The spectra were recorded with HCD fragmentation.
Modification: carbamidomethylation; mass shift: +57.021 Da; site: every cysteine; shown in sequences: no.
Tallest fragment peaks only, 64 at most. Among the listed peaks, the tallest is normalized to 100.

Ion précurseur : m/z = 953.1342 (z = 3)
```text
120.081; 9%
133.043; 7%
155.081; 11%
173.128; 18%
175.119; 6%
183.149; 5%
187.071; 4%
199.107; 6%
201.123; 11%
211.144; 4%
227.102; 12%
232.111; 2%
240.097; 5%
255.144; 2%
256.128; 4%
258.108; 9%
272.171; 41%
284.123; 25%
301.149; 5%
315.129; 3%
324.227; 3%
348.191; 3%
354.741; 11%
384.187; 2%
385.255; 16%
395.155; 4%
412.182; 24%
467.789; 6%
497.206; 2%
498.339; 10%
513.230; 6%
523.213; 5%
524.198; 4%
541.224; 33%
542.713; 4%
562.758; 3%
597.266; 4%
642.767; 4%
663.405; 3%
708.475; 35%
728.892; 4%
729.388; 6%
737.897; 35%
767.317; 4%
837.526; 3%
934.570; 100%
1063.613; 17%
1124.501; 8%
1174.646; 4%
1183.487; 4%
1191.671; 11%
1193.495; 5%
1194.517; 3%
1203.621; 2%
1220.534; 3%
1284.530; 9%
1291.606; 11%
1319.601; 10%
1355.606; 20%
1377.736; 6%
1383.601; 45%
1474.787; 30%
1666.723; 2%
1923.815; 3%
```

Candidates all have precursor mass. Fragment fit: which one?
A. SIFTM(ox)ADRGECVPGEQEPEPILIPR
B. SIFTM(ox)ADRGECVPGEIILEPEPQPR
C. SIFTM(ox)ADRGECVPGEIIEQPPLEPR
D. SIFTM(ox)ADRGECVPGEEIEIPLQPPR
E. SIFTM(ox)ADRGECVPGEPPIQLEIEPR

SIFTM(ox)ADRGECVPGEQEPEPILIPR, labeled A. b and y ions matched in the spectrum: 22 for A, 14 for B, 14 for C, 14 for D and 14 for E.

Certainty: secure
Peak assignments:
- 120.081: immonium F
- 133.043: immonium C(cam)
- 155.081: PG internal
- 173.128: a2
- 175.119: y1
- 183.149: PI-CO internal
- 187.071: AD internal
- 199.107: EP-CO internal
- 201.123: b2
- 211.144: PI internal
- 227.102: EP internal
- 240.097: EQ-H2O internal
- 255.144: y2-NH3
- 258.108: EQ internal
- 272.171: y2
- 284.123: PGE internal
- 315.129: GEQ internal
- 324.227: PIL internal
- 348.191: b3
- 354.741: y6++
- 385.255: y3
- 412.182: PGEQ internal
- 467.789: y8++
- 498.339: y4
- 541.224: PGEQE internal
- 562.758: b10++
- 642.767: b11++
- 663.405: PEPILI internal
- 708.475: y6
- 728.892: y13-H2O++
- 729.388: y13-NH3++
- 737.897: y13++
- 934.570: y8
- 1063.613: y9
- 1124.501: b10
- 1174.646: y10-NH3
- 1191.671: y10
- 1220.534: b11-CH4SO
- 1284.530: b11
- 1319.601: b12-CH4SO
- 1355.606: a12
- 1377.736: y12
- 1383.601: b12
- 1474.787: y13
- 1666.723: b15
- 1923.815: b17